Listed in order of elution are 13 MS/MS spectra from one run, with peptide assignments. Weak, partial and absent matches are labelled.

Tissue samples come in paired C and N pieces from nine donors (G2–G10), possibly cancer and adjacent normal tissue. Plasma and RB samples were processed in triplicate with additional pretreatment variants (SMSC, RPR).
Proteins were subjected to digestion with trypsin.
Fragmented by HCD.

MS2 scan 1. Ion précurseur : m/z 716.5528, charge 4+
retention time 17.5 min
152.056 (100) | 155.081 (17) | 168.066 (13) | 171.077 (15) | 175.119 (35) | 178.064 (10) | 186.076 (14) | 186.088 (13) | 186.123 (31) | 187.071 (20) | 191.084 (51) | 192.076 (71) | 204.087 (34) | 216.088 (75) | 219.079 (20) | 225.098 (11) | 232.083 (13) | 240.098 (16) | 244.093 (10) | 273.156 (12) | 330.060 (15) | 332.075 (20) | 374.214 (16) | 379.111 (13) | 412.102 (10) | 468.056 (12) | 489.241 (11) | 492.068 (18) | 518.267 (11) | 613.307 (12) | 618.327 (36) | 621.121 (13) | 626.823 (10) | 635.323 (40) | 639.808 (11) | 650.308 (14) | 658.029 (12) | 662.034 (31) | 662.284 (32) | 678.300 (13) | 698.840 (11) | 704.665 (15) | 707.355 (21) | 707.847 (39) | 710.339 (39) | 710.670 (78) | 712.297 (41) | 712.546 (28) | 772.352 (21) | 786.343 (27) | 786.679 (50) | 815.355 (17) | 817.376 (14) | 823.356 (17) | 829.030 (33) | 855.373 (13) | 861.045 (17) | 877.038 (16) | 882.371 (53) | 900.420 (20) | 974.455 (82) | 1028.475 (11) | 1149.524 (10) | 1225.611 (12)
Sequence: SMC(+57.02)QGNRDENQSINHQM(+15.99)AQEDAQR
Certainty: 0.90
Alternative assignments: none
Assigned peaks: 882.371 y22+++; 191.084 a2; 786.679 y20+++ 13C; 712.297 precursor-NH3++++; 175.119 y1; 829.030 y21+++; 662.284 y22++++ 13C; 662.034 y22++++; 712.546 precursor-NH3++++ 13C; 786.343 y20+++; 772.352 y13++; 219.079 b2; 900.420 y8-CH4SO; 374.214 y3; 817.376 y7; 379.111 b3; 489.241 y4; 1028.475 y9-CH4SO

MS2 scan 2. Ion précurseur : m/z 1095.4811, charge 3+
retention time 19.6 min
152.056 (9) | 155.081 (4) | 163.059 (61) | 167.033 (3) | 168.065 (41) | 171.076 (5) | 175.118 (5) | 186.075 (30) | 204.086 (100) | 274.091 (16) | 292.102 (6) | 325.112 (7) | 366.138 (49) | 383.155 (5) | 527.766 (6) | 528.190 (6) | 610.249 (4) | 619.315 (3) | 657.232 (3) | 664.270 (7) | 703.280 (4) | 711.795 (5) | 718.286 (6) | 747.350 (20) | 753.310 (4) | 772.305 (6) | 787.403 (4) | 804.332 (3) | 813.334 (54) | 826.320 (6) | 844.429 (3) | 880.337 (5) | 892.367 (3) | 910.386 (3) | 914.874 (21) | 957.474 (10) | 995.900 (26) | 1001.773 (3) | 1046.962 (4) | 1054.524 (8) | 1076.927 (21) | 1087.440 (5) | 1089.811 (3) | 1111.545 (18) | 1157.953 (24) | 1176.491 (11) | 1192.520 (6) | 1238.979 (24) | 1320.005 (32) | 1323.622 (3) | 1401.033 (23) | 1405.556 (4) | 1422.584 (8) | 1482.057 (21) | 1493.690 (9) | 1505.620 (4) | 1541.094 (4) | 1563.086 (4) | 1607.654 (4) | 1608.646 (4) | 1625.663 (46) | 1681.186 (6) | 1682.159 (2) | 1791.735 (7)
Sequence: GPAGPP(+15.99)GGP(+15.99)GDKGDP(+15.99)GEDGQP(+15.99)GPDGPP(+15.99)GPAGTTGQR
Certainty: 0.30
Alternative assignments: none
Assigned peaks: 747.350 y16++; 1111.545 y12; 957.474 y10; 1493.690 y16; 1054.524 y11; 1791.735 b20; 1192.520 b14; 527.766 y11++; 175.118 y1; 1087.440 b24++; 787.403 y8; 155.081 b2; 1046.962 y22++; 844.429 y9; 1089.811 precursor-NH3+++; 1323.622 y14; 619.315 y6

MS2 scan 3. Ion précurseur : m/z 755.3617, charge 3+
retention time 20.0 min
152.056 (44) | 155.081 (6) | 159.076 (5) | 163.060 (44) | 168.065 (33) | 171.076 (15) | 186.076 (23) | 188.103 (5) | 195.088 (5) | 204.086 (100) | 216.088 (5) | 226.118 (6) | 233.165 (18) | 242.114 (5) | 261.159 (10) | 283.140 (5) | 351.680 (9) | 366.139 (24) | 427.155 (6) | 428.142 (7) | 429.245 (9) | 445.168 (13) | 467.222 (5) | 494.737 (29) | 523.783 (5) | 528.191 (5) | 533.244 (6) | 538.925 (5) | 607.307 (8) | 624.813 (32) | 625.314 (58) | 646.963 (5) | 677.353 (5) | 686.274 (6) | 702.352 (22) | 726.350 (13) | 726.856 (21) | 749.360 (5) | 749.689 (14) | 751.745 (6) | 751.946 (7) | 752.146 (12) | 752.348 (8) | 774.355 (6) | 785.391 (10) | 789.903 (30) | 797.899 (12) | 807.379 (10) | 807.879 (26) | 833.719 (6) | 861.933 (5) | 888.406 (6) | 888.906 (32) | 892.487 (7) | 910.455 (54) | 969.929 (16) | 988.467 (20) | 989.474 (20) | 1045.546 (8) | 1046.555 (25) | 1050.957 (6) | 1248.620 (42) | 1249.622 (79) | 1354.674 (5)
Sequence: GENGSP(+15.99)GAPGAP(+15.99)GHPGPP(+15.99)GPVGPAGK
Certainty: 0.15
Alternative assignments: GENGSPGAP(+15.99)GAP(+15.99)GHPGPP(+15.99)GPVGPAGK - 0.10
Assigned peaks, assuming the first: 910.455 y21++; 789.903 y18++; 1046.555 y12; 749.689 precursor-NH3+++; 445.168 b5; 429.245 y5; 892.487 y10; 428.142 b5-NH3; 1050.957 b25-NH3++; 686.274 b8; 427.155 b5-H2O; 523.783 y12++; 159.076 a2; 677.353 y15++; 749.360 precursor-H2O+++

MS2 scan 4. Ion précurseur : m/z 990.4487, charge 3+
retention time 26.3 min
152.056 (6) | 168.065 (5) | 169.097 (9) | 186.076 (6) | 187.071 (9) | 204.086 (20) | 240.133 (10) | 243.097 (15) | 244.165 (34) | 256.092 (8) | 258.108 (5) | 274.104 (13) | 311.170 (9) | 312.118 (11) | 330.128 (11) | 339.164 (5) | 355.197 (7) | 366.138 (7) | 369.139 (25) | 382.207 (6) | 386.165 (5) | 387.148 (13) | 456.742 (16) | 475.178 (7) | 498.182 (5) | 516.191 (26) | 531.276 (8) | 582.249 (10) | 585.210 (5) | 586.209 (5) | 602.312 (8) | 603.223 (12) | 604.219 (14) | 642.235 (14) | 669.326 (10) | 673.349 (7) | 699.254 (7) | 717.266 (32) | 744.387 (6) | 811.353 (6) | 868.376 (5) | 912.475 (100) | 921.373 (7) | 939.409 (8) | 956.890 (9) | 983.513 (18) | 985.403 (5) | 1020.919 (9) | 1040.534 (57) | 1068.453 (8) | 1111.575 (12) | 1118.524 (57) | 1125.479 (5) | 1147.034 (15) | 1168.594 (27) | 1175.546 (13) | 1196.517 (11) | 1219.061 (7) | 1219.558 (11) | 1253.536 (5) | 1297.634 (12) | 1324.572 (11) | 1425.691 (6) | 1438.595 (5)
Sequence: SEGSSVNLSPPLEQC(+57.02)VPDRGQQY(+79.97)QGR with an M+1 precursor
Certainty: 0.30
Alternative assignments: SEGSSVNLS(+79.97)PPLEQC(+57.02)VPDRGQQYQGR with an M+1 precursor - 0.05
Assigned peaks, assuming the first: 1168.594 b12; 274.104 b3; 1297.634 b13; 603.223 y4; 256.092 b3-H2O; 1425.691 b14; 586.209 y4-NH3

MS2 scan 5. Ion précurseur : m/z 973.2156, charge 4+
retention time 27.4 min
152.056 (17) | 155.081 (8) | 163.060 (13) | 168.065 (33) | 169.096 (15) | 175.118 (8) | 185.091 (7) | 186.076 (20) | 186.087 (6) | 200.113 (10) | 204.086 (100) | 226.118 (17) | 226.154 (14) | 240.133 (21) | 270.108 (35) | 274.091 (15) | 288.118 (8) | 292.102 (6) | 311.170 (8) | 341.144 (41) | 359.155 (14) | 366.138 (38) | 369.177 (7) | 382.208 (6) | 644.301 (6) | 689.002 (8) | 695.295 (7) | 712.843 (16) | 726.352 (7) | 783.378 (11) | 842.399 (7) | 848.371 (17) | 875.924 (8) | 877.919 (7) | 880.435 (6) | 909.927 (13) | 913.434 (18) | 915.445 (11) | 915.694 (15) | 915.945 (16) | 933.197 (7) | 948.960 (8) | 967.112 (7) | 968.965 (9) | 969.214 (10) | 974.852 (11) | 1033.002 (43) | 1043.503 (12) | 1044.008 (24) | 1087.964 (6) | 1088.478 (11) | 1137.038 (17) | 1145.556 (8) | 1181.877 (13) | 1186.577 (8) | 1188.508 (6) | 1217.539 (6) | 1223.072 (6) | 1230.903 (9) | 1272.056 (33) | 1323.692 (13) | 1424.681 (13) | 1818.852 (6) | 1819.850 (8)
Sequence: GSSPQN(+0.98)TTTPKPSVEGQQPAAAAAC(+57.02)EPVDHAQSESILK
Certainty: 0.45
Alternative assignments: none
Assigned peaks: 1033.002 b21++; 913.434 b18++; 915.945 y35++++ 13C2; 915.694 y35++++ 13C; 1323.692 y12; 915.445 y35++++; 969.214 precursor-NH3++++ 13C; 968.965 precursor-NH3++++; 948.960 y18++; 689.002 y20+++; 877.919 y16++; 842.399 y15++

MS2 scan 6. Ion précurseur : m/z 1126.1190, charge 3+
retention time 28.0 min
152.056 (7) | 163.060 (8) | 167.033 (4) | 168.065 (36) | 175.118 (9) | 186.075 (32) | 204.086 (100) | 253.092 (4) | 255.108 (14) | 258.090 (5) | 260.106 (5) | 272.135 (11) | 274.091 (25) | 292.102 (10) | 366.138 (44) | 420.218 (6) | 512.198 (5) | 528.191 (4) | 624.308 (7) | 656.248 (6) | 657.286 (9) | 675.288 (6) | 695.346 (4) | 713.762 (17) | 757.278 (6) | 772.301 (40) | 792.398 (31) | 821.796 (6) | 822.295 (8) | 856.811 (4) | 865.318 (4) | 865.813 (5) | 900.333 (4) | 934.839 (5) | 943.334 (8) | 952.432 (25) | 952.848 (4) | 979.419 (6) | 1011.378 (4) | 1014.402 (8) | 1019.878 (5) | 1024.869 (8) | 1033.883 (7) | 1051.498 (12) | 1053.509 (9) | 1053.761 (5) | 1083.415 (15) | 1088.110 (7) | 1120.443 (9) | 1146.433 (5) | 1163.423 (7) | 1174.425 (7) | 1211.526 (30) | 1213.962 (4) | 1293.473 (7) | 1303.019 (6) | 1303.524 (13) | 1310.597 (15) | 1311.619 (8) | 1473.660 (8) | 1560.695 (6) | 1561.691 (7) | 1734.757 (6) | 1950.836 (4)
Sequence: DRPC(+57.02)QN(+0.98)GGQC(+57.02)HDSESSSYVC(+57.02)VC(+57.02)PAGFTGSR
Certainty: 0.99
Alternative assignments: none
Assigned peaks: 772.301 b6; 792.398 y8; 1211.526 y11; 952.432 y9; 713.762 b12++; 1083.415 b19++; 1310.597 y12; 255.108 b2-NH3; 1303.524 y24++ 13C; 1051.498 y10; 272.135 b2; 1120.443 precursor-NH3+++; 175.118 y1; 943.334 b17-H2O++; 1014.402 b9; 822.295 b14++ 13C; 1024.869 b18-H2O++; 1473.660 y13; 1561.691 y14 13C; 1293.473 b11-H2O; 624.308 y6; 1174.425 b10; 1163.423 b20++; 1033.883 b18++; 757.278 b13++; 1303.019 y24++; 1734.757 y16; 1560.695 y14; 821.796 b14++; 420.218 y4; 656.248 b11++; 865.813 b15++ 13C; 258.090 int(PC(+57.02)); 512.198 b4-NH3; 1146.433 a10; 260.106 int(VC(+57.02)); 856.811 b15-NH3++; 695.346 y7; 253.092 int(HD); 1950.836 y18; 865.318 b15++

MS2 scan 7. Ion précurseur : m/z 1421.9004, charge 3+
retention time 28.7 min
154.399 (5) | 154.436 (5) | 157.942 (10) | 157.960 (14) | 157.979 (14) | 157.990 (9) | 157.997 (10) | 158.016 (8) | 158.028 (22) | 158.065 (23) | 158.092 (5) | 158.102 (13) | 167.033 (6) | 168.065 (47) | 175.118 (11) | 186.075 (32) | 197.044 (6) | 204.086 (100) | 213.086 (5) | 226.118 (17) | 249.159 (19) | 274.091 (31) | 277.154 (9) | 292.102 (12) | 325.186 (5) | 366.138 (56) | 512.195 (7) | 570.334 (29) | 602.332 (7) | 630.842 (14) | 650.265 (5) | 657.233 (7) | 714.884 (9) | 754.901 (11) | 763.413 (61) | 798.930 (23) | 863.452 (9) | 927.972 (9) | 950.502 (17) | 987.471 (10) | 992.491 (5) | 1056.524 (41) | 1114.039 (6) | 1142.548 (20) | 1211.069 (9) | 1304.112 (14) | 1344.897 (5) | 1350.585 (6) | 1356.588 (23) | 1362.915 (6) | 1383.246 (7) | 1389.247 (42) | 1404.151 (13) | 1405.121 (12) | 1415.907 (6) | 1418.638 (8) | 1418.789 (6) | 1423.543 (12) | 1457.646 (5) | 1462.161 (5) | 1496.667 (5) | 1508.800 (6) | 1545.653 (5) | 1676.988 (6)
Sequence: YLEEDNS(+79.97)DES(+79.97)DAEGEHGDGAEEEAPPAGPRPGPEPAGLGR
Certainty: 0.85
Alternative assignments: none
Assigned peaks: 763.413 y16++; 1389.247 precursor-H3PO4+++; 1056.524 y22++; 570.334 y6; 798.930 y17++; 1142.548 y24++; 249.159 a2; 950.502 y10; 226.118 int(PAG); 630.842 y13++; 1304.112 y27++; 1404.151 y29++; 175.118 y1; 754.901 y16-NH3++; 863.452 y18++; 1211.069 y25++; 277.154 b2; 714.884 y15++; 927.972 y19++; 602.332 y12++; 1508.800 y16-NH3; 1114.039 y23++; 650.265 b5; 158.092 y1-NH3; 992.491 y20++

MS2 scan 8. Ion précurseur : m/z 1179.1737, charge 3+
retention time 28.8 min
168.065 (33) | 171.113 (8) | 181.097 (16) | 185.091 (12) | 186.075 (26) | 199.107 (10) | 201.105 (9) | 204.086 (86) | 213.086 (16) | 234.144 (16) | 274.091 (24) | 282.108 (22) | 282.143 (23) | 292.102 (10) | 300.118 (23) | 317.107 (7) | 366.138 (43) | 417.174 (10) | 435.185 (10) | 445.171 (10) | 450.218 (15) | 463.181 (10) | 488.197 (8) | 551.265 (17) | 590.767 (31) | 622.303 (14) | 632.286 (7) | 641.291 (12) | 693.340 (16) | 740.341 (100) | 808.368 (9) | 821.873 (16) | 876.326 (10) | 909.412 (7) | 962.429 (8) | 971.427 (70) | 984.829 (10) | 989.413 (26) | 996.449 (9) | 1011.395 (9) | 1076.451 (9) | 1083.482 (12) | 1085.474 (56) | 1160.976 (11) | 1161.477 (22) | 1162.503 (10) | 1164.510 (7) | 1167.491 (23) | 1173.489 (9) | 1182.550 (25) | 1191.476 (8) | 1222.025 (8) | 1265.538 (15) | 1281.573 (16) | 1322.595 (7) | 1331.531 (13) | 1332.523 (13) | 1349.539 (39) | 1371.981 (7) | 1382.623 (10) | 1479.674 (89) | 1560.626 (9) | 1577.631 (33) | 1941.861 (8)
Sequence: SNDSTEQNLSDGTPM(+15.99)PDSYPTTPSSTDAATSESK with an M+1 precursor
Certainty: 0.55
Alternative assignments: SNDSTEQNLSDGTP(+15.99)MPDSYPTTPSSTDAATSESK with an M+1 precursor - 0.35
Assigned peaks, assuming the first: 740.341 y15++; 1479.674 y15; 971.427 y19++; 1349.539 b13; 590.767 y12++; 989.413 b9; 300.118 int(PDS); 282.108 int(PDS-H2O); 551.265 y5; 1281.573 y13; 693.340 y7; 213.086 int(PD); 181.097 int(TP-H2O); 821.873 y16++; 234.144 y2; 450.218 y4; 622.303 y6; 1331.531 b13-H2O; 1332.523 b13-NH3; 641.291 y13++; 185.091 int(PS); 1083.482 y11; 1382.623 y14; 463.181 int(PDSY); 199.107 int(TP); 876.326 b8; 1076.451 b10; 808.368 y8; 996.449 y10; 488.197 int(PSSTD); 171.113 int(TP-CO); 1191.476 b11; 962.429 y19-H2O++; 1941.861 y19; 632.286 y13-H2O++; 317.107 b3; 909.412 y9

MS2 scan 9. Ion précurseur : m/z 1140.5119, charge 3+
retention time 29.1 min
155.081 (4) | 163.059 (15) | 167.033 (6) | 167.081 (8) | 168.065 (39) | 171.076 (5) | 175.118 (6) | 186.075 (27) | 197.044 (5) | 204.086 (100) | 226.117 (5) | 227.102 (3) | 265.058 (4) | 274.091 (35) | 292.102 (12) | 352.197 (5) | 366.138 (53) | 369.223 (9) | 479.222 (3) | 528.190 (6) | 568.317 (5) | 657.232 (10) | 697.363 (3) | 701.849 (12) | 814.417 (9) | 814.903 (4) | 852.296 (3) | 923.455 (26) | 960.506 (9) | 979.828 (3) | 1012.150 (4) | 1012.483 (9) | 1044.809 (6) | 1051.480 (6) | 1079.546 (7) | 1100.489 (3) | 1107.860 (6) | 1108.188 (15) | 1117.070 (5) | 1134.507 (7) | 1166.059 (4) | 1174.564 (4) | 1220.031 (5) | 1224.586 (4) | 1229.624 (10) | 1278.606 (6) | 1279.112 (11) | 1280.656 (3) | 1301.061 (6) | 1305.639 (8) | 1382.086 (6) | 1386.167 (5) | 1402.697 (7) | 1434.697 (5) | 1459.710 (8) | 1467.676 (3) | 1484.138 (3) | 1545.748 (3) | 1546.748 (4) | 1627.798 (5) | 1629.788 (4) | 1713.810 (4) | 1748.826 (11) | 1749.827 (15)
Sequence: GTEPS(+79.97)PGGTPQPSRPVS(+79.97)PAGPPEGVPEEAQPPR
Certainty: 0.60
Alternative assignments: GTEPS(+79.97)PGGTPQPS(+79.97)RPVSPAGPPEGVPEEAQPPR - 0.10; GT(+79.97)EPSPGGTPQPSRPVS(+79.97)PAGPPEGVPEEAQPPR - 0.10
Assigned peaks, assuming the first: 923.455 y8; 1108.188 precursor-H3PO4+++ 13C; 701.849 y13++; 1279.112 y24++ 13C; 1229.624 y24-H3PO4++; 369.223 y3; 814.417 y16++; 1305.639 y12; 1459.710 y14; 1402.697 y13; 1134.507 precursor-H2O+++; 1079.546 y10; 1107.860 precursor-H3PO4+++; 1044.809 y30+++; 175.118 y1; 1278.606 y24++; 1117.070 y22-H3PO4++; 1627.798 y16; 352.197 y3-NH3; 226.117 int(PAG); 568.317 y5; 1386.167 y27++; 1434.697 y28++; 1166.059 y22++; 697.363 y6

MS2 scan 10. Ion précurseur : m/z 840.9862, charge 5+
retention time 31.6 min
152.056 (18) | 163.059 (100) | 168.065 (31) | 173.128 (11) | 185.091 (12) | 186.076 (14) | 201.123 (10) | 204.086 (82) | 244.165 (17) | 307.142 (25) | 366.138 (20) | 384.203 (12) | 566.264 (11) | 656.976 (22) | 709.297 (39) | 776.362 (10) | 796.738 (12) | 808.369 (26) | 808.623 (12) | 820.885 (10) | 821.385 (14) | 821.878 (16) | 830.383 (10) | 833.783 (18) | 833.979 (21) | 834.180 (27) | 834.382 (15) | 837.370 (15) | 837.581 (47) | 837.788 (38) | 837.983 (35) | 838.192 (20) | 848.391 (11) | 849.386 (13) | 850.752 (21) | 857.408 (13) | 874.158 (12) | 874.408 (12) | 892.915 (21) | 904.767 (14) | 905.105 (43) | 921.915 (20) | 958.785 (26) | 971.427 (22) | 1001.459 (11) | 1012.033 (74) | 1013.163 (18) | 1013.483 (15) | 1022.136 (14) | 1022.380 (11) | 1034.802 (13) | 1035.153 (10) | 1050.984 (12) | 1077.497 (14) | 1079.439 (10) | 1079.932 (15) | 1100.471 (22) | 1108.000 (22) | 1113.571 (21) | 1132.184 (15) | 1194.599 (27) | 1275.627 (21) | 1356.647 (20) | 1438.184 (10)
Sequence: EEGKQQEKPEGAETTAATTN(+0.98)GSLSDPSKEVEYVC(+57.02)ELC(+57.02)K
Certainty: 0.70
Alternative assignments: none
Assigned peaks: 837.581 precursor-NH3^5; 709.297 y5; 837.788 precursor-NH3^5 13C; 837.983 precursor-NH3^5 13C2; 808.369 y6; 307.142 y2; 1100.471 y8; 1108.000 y19++; 971.427 y7; 892.915 b17++; 921.915 y15++; 821.878 b15++; 1077.497 b31+++; 821.385 y13++ 13C; 1050.984 precursor++++; 848.391 b16-H2O++; 1001.459 b29+++; 820.885 y13++

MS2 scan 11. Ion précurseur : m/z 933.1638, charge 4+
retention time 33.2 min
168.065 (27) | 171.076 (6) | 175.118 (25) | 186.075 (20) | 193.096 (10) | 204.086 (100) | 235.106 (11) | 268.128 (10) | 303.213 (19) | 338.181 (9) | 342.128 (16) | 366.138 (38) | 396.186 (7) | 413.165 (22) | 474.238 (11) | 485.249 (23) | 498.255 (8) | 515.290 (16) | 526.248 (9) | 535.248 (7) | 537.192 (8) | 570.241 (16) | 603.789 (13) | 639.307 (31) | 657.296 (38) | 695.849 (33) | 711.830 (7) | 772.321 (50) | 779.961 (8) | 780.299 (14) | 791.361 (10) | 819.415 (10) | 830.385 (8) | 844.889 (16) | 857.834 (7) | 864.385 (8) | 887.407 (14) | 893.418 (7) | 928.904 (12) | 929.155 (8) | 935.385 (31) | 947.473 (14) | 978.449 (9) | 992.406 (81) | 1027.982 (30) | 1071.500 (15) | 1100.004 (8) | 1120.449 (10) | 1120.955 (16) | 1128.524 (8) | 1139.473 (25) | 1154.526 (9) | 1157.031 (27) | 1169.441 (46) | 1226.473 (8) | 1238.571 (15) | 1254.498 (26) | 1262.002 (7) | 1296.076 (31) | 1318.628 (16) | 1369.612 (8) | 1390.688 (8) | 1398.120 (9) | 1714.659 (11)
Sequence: GPQGHQGPAGPP(+15.99)GPP(+15.99)GP(+15.99)PGPP(+15.99)GVSGGGYDFGYDGDFYR
Certainty: 0.20
Alternative assignments: GPQGHQGPAGPP(+15.99)GP(+15.99)P(+15.99)GPPGPP(+15.99)GVSGGGYDFGYDGDFYR - 0.20; GPQGHQGPAGPP(+15.99)GP(+15.99)PGPP(+15.99)GPP(+15.99)GVSGGGYDFGYDGDFYR - 0.20; GPQGHQGPAGPP(+15.99)GPPGP(+15.99)P(+15.99)GPP(+15.99)GVSGGGYDFGYDGDFYR - 0.20
Assigned peaks, assuming the first: 992.406 y8; 772.321 y6; 657.296 y5; 1296.076 b29++; 935.385 y7; 1027.982 b23++; 1157.031 b27++; 1254.498 y10; 175.118 y1; 1139.473 y9; 485.249 y3; 844.889 b19++; 570.241 y9++; 1071.500 b24++; 1238.571 b28++; 887.407 b10; 928.904 precursor-NH3++++; 268.128 int(GPP(+15.99)); 978.449 b22++; 338.181 y2; 1154.526 b13; 1398.120 b31++; 1128.524 b26++; 929.155 precursor-NH3++++ 13C; 1369.612 b30++; 1100.004 b25++; 830.385 b9; 535.248 int(PP(+15.99)GPP(+15.99)G); 893.418 b20++; 171.076 int(P(+15.99)G)

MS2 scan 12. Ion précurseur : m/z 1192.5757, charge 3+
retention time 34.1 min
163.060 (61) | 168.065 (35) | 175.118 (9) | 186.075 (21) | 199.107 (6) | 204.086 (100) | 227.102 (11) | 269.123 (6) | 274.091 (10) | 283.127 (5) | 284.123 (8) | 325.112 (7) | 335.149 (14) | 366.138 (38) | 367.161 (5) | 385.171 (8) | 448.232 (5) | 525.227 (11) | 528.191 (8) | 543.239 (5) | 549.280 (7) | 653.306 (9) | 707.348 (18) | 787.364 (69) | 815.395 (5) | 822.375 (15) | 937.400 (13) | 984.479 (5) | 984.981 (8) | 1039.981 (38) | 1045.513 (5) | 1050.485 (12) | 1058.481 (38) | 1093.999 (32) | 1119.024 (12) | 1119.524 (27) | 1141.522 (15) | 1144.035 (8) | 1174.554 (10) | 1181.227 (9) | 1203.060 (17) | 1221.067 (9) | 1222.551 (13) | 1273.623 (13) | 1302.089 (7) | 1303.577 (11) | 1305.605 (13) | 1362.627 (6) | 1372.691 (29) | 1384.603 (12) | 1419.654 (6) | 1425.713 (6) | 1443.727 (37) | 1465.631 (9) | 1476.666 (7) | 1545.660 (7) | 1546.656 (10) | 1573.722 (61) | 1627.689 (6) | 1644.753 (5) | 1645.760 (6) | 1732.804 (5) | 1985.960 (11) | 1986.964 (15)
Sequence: no peptide assigned

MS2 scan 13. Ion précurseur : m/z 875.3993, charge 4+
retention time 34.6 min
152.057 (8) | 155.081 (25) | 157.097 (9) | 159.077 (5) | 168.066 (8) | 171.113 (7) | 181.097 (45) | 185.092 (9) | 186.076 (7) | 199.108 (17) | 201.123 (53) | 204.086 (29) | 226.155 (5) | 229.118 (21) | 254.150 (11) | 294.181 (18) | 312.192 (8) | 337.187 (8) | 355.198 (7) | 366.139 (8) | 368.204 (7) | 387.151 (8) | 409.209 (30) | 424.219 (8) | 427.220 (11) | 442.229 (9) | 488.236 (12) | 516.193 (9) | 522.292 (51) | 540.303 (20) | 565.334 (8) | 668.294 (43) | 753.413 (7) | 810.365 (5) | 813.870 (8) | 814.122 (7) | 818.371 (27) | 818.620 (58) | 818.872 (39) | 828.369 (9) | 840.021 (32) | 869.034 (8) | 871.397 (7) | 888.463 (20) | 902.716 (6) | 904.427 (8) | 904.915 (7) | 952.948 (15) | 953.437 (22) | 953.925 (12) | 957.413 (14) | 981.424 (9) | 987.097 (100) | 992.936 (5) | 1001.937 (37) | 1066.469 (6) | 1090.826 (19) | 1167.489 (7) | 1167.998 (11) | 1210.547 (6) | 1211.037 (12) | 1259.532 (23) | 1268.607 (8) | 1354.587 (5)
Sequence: DLPTIPGVTSPSSDEPPMEASQSHLRNS(+79.97)PEDK
Certainty: 0.60
Alternative assignments: DLPTIPGVTSPSSDEPPMEAS(+79.97)QSHLRNSPEDK - 0.15; DLPTIPGVTSPSSDEPPMEASQS(+79.97)HLRNSPEDK - 0.10
Assigned peaks, assuming the first: 987.097 y27+++; 818.620 y30++++ 13C; 201.123 a2; 522.292 b5-H2O; 181.097 int(PT-H2O); 668.294 y17+++; 818.872 y30++++ 13C2; 1001.937 y17++; 840.021 y22+++; 409.209 b4-H2O; 818.371 y30++++; 155.081 int(PG); 1259.532 y22++; 229.118 b2; 540.303 b5; 1090.826 y30+++; 294.181 int(LPT-H2O); 199.108 int(PT); 952.948 y17-H3PO4++; 488.236 y4; 1167.998 y20++ 13C; 254.150 int(PGV); 427.220 b4; 185.092 int(SP); 157.097 int(GV); 442.229 int(PGVTS); 516.193 int(PSSDE); 565.334 int(PTIPGV); 312.192 int(LPT); 869.034 y23+++; 904.427 y16-H3PO4++; 387.151 int(PSSD); 171.113 int(PT-CO); 1167.489 y20++; 355.198 int(PGVT); 902.716 y24+++; 1210.547 y22-H3PO4++; 1066.469 y18++; 992.936 y17-H2O++; 159.077 int(AS)